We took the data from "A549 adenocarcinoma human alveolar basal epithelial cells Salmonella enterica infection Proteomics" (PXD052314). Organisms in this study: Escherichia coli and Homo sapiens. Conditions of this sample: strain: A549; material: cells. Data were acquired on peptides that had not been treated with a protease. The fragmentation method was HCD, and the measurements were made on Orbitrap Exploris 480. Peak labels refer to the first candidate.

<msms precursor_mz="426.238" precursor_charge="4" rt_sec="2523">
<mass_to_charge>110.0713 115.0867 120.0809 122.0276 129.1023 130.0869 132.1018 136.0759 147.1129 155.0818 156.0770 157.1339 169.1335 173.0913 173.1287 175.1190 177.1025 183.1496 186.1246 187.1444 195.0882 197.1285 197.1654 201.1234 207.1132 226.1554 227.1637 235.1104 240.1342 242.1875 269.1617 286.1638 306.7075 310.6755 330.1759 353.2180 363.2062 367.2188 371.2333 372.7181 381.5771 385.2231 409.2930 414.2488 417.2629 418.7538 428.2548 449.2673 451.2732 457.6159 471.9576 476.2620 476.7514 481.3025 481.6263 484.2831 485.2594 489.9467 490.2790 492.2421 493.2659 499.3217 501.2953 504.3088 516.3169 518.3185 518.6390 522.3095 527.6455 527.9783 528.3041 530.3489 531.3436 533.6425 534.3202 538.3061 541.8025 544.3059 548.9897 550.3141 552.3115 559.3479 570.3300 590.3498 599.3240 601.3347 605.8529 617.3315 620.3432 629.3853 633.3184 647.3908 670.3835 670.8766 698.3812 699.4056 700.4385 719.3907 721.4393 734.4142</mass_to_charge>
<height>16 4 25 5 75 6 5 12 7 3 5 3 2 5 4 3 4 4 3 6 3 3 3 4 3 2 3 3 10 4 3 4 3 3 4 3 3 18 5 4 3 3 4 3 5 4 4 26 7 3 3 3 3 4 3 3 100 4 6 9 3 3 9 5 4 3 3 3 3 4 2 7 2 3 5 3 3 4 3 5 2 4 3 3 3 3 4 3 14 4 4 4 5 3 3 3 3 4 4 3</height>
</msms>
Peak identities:
485.2594 → b8++
367.2188 → y6++
620.3432 → y5
492.2421 → y4
501.2953 → y12+++
490.2790 → b12+++ iso1
122.0276 → y1
173.0913 → a2
670.3835 → a6
544.3059 → y13+++
489.9467 → b12+++
605.8529 → b10++
527.9783 → b13+++ iso1
363.2062 → y3
499.3217 → internal-IKEK
599.3240 → b5
476.2620 → b8-H2O++
541.8025 → b9++
527.6455 → b13+++
310.6755 → y5++
235.1104 → y2
698.3812 → b6
734.4142 → b12++
476.7514 → b8-NH3++
552.3115 → y9++
Assignment: AEREIVRDIKEKLC 99%
Modifications: none | Elemental formula: C72H128N22O23S | Monoisotopic mass: 1700.9243 Da | Explained intensity: 35% | Bond coverage: 10 of 13 | Measured neutral mass: 1700.923 Da | Order not shown by the fragments: R3-I5, R7-D8